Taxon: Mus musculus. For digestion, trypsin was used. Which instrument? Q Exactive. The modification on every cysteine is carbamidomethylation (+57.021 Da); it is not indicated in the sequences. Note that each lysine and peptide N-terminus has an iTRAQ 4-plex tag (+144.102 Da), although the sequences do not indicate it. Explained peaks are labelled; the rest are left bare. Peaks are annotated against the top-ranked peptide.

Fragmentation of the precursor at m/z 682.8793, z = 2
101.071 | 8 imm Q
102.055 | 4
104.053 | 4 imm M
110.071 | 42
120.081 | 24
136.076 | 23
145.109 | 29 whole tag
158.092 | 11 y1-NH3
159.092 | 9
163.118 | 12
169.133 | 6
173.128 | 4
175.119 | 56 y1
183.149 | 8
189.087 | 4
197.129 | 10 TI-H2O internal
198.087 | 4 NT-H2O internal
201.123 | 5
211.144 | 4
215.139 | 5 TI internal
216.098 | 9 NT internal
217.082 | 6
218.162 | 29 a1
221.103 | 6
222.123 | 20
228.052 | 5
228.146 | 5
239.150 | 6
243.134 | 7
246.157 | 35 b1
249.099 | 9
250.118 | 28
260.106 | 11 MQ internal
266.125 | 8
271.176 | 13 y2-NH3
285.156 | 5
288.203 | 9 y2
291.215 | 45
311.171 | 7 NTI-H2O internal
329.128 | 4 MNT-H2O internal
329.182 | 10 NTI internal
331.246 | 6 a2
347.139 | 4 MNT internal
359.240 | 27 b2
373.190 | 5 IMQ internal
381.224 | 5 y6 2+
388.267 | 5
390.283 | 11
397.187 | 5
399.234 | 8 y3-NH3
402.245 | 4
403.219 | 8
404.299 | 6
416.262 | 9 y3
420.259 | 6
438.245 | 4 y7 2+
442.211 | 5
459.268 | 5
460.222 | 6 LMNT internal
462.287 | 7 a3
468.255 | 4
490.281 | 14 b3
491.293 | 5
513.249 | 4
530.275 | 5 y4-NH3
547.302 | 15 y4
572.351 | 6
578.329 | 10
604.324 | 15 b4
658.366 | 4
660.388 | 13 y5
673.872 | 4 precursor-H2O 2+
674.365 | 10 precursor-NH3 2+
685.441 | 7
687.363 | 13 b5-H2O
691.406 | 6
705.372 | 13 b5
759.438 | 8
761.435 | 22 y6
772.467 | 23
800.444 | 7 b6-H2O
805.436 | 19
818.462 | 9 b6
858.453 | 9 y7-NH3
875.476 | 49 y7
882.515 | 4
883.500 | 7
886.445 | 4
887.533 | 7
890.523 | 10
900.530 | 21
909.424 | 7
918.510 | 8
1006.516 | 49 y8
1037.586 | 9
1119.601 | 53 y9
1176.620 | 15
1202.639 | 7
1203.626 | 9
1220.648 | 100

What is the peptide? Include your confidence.
TLMNTIMQLR
Match probability: 99%

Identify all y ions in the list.
y1, y2, y3, y4, y5, y6, y7, y8 and y9.

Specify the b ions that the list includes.
b1, b2, b3, b4, b5 and b6.

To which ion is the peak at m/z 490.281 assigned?
m/z 490.281 is assigned as b3, that is, the first 3 residues (TLM), charge 1+.

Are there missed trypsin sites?
Zero missed sites.